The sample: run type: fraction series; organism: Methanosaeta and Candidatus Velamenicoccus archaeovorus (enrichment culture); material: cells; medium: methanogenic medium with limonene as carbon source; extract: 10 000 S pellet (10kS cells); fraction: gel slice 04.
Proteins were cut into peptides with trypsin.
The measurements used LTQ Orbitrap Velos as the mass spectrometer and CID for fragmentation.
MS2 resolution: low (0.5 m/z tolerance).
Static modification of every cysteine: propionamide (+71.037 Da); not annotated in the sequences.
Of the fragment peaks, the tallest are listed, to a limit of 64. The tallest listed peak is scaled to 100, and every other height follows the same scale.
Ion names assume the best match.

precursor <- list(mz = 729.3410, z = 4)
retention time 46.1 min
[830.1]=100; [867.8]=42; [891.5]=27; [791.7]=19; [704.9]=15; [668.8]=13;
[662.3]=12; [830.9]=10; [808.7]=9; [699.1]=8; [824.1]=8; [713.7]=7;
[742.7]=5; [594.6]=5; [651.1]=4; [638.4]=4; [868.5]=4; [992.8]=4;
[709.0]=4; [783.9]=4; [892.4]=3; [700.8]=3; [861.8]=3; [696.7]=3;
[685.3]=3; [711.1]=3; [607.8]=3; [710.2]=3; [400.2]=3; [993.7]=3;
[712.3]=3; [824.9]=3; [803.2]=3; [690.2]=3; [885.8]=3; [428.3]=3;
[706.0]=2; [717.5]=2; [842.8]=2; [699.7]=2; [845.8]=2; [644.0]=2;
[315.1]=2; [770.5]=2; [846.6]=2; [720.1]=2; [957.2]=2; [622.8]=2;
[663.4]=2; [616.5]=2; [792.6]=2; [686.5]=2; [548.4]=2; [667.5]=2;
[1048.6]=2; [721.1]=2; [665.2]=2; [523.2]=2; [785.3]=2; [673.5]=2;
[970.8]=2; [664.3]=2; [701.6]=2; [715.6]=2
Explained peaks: y(6) at 685.3 | y(20)^3 at 704.9 | y(22)^3 at 791.7 | y(24)^3 at 867.8 | b(4) at 315.1 | b(5) at 428.3 | b(7) at 690.2 | y(19)^3 or a(7) at 662.3 | y(20)-18^3 or y(20)-17^3 at 699.1 | y(17)^2 or y(25)^3 at 891.5 | y(6) iso1 at 686.5
Putative IDs:
1. GGEALDM(ox)LQAMNTGHDGSLTTIHANSTR [85%]
2. something unlisted [15%]
Molecular formula: C117H192N38O45S2 | Calculated mass: 2913.3345 Da | Precursor mass error: +0.1 ppm | Matched intensity: 33% | Bond coverage: 6 of 27 | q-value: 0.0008 | Order taken from the database: G1-A4, Q9-I22, H23-R28